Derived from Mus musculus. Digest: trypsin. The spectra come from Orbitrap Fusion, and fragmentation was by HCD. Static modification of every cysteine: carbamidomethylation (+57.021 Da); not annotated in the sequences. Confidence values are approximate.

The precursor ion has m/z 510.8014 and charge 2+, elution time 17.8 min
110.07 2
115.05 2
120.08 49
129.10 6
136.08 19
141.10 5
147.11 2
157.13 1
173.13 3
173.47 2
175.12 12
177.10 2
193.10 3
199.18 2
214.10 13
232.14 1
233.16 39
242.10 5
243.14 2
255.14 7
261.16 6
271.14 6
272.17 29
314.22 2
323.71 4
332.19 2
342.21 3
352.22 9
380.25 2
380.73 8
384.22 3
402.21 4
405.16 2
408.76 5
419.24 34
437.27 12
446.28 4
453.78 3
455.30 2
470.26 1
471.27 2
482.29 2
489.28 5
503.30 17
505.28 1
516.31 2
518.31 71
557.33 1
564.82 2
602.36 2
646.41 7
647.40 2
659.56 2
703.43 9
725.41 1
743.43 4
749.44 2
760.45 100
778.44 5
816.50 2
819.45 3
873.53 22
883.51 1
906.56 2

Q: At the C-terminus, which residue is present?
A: That is arginine (R).

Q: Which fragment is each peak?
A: 120.08 = immonium F, 175.12 = y1, 233.16 = a2, 255.14 = y2-NH3, 261.16 = b2, 272.17 = y2, 314.22 = K[+114.0429]V-CO internal, 342.21 = K[+114.0429]V internal, 380.73 = y5^2+, 402.21 = y3-NH3, 419.24 = y3, 437.27 = y6^2+, 455.30 = LK[+114.0429]V internal, 489.28 = K[+114.0429]VF internal, 503.30 = b3, 518.31 = y4, 602.36 = b4, 749.44 = b5, 760.45 = y5, 873.53 = y6

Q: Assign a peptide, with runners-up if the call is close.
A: FLK[+114.0429]VFPR (99%)